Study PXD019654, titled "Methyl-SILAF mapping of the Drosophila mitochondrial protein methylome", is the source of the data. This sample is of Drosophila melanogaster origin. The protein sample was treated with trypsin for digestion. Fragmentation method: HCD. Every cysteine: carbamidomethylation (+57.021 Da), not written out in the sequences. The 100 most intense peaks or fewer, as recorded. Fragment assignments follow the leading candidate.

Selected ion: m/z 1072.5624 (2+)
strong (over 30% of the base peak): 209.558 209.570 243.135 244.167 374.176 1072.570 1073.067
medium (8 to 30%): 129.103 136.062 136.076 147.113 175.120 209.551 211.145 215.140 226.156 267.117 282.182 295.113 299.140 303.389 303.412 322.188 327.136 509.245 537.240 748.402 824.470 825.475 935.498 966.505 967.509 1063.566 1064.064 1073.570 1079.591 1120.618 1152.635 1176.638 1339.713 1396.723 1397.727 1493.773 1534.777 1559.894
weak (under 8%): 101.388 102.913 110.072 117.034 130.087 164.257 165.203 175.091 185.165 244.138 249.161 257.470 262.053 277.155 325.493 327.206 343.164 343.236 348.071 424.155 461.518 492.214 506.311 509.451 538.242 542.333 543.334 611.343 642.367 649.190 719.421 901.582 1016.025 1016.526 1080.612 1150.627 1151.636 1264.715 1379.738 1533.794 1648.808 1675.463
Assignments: y1 +R 175.120, y2 +F 322.188, y4 +AI 506.311, y6 +NV 719.421, y8 +SE 935.498, y10 +QL 1176.638, y11 +Y 1339.713, y12 +G 1396.723, y13 +H 1533.794, y14 +D 1648.808, y18²⁺ 1016.025, b2 +LP 211.145, b3 +A 282.182, b6 +ITD 611.343, b7 +H 748.402, p-H2O²⁺ 1063.566, p²⁺ 1072.570, int. ENV 343.164, imm H 110.072, imm Y 136.076, y18²⁺ M+1 1016.526, p-H2O²⁺ M+1 1064.064, p²⁺ M+1 1073.067, p²⁺ M+2 1073.570, y12 M+1 1397.727
Sequences that fit:
* LPAITDHGYQLSENVAIFR 99%
Mods: none | Calculated mass: 2143.1062 Da | Share of listed intensity explained: 30% | Precursor neutral mass: 2143.110 Da | Order not fixed by the main ion series: I4-T5, Q10-L11, S12-E13, N14-V15, A16-I17